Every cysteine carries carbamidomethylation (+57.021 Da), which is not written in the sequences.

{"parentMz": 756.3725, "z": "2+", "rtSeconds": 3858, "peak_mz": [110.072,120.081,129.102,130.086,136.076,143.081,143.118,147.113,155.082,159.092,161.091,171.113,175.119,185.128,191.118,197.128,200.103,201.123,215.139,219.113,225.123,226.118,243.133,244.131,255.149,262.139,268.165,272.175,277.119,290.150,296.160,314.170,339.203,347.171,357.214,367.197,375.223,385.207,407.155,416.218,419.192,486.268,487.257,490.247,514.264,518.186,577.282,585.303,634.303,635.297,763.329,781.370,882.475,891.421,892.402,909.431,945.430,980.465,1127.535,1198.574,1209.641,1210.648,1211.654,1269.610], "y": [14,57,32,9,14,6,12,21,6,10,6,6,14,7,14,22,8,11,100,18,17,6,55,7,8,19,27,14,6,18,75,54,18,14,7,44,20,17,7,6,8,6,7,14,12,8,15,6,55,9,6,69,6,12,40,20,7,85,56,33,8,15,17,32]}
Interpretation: ELAAFAQFGSDLDK [very strong]
Theoretical neutral mass: 1510.7304 Da
Matched intensity: 78%
Backbone bonds with an ion: 12 of 13
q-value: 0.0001
Precursor neutral mass: 1510.730 Da
Stretches of unproven order: E1-L2
Labelled peaks: 120.081 immonium F, 129.102 y1-H2O, 130.086 y1-NH3, 143.081 internal-AA, 147.113 y1, 185.128 internal-LA, 191.118 internal-AF-CO, 200.103 internal-AQ, 215.139 a2, 219.113 internal-AF, 225.123 b2-H2O, 243.133 b2, 244.131 y2-H2O, 262.139 y2, 290.150 internal-AAF, 296.160 b3-H2O, 314.170 b3, 347.171 internal-FAQ, 357.214 y3-H2O, 367.197 b4-H2O, 375.223 y3, 385.207 b4, 407.155 internal-FGSD, 490.247 y4, 514.264 b5-H2O, 577.282 y5, 585.303 b6-H2O, 634.303 y6, 781.370 y7, 891.421 y8-H2O, 892.402 y8-NH3, 909.431 y8, 980.465 y9, 1127.535 y10, 1198.574 y11, 1269.610 y12

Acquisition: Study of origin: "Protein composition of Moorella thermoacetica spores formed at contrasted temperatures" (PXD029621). organism=Moorella thermoacetica ATCC 39073. Conditions of this sample: strain: ATCC 39073; material: spores; treatment: sporulation at 55 °C; medium: meat liver agar; extract: total spore protein extract. Protein digestion was performed with trypsin. The spectra come from Exactive Plus, and fragmentation was by HCD.